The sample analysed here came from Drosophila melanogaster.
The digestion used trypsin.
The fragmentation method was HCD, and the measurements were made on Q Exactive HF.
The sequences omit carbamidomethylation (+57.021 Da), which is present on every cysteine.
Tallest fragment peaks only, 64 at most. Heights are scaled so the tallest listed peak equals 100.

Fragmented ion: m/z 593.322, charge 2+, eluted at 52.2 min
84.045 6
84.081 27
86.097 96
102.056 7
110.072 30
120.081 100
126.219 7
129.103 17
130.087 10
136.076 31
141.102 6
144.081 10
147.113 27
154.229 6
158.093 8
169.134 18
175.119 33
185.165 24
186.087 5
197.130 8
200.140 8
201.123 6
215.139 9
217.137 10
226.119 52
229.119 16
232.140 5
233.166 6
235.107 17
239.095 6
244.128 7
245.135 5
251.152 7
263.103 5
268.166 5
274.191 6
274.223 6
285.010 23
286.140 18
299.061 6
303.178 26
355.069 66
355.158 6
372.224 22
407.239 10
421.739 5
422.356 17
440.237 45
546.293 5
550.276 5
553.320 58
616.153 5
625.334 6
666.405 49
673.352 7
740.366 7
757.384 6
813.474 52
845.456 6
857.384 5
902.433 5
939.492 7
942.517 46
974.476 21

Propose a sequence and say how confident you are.
GSVEFLLHAGR
Confidence: very high

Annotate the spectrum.
imm. E-H2O	84.045
imm. L/I	86.097
imm. E	102.056
imm. H	110.072
imm. F	120.081
y1-NH3+	158.093
y1+	175.119
int VE-CO	201.123
b3-H2O+	226.119
int VE	229.119
y2+	232.140
b3+	244.128
int LH	251.152
y3+	303.178
b4-H2O+	355.158
y7++	407.239
y4+	440.237
y5+	553.320
y6+	666.405
y7+	813.474
y8+	942.517

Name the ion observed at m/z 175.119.
The ion observed at m/z 175.119 is y1+. It represents the last residue (R), charge 1+.